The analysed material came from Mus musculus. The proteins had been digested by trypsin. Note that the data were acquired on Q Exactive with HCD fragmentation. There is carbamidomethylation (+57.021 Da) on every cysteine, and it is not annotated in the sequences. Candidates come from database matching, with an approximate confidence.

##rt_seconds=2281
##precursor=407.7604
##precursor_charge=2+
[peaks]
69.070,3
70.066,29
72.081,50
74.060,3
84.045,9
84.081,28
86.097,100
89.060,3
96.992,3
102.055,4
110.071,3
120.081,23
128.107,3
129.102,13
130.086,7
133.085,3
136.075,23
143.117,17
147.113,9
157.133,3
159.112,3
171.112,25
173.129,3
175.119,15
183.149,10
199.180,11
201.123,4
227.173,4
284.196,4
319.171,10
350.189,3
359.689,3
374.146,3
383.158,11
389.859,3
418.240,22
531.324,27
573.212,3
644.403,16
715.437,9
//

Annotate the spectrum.
imm V 72.081; imm L/I 86.097; a2 143.117; b2 171.112; y1 175.119; int(IL-CO) 199.180; int(IL) 227.173; b3 284.196; y3 319.171; y4 418.240; y5 531.324; y6 644.403; y7 715.437

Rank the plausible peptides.
VAILVSGR
Est. probability: 0.99

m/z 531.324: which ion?
What appears at m/z 531.324 is y5, namely the last 5 residues (LVSGR), charge 1+.